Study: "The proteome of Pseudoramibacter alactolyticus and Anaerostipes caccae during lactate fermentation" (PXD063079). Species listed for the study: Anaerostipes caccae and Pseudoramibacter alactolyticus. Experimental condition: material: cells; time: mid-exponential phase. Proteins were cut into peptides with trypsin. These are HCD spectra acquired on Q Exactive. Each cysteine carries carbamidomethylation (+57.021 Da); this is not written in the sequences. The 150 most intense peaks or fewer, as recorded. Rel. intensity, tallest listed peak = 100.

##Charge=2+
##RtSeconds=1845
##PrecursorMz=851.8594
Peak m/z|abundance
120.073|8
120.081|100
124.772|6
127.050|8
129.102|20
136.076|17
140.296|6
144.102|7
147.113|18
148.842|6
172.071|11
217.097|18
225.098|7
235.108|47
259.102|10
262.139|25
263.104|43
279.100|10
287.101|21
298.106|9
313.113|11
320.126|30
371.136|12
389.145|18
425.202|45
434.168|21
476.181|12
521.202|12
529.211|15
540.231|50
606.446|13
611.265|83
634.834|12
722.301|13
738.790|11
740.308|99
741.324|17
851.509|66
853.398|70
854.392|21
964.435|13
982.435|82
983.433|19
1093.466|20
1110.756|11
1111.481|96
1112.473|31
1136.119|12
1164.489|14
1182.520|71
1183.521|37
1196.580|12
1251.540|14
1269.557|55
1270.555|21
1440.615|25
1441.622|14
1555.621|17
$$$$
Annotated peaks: 147.11 is y1 | 262.14 is y2 | 425.20 is y3 | 540.23 is y4 | 611.27 is y5 | 740.31 is y6 | 982.44 is y8 | 1111.48 is y9 | 1182.52 is y10 | 1269.56 is y11 | 1440.62 is y13 | 1555.62 is y14 | 263.10 is b2 | 320.13 is b3 | 434.17 is b4 | 521.20 is b5 | 129.10 is y1-H2O | 722.30 is y6-H2O | 964.44 is y8-H2O | 1093.47 is y9-H2O | 1164.49 is y10-H2O | 1251.54 is y11-H2O | 235.11 is a2 | 172.07 is internal GN | 259.10 is internal GNS | 279.10 is internal DY | 287.10 is internal DGN | 120.08 is imm. F | 136.08 is imm. Y | 983.43 is y8 isotope | 1183.52 is y10 isotope | 1270.56 is y11 isotope | 1441.62 is y13 isotope
Rank 1: FDGNSAEEIEADYDK, high
Error: +2.1 ppm
Explained intensity: 74%
Bond coverage: 13 of 14
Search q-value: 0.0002
Order taken from the database: E8-I9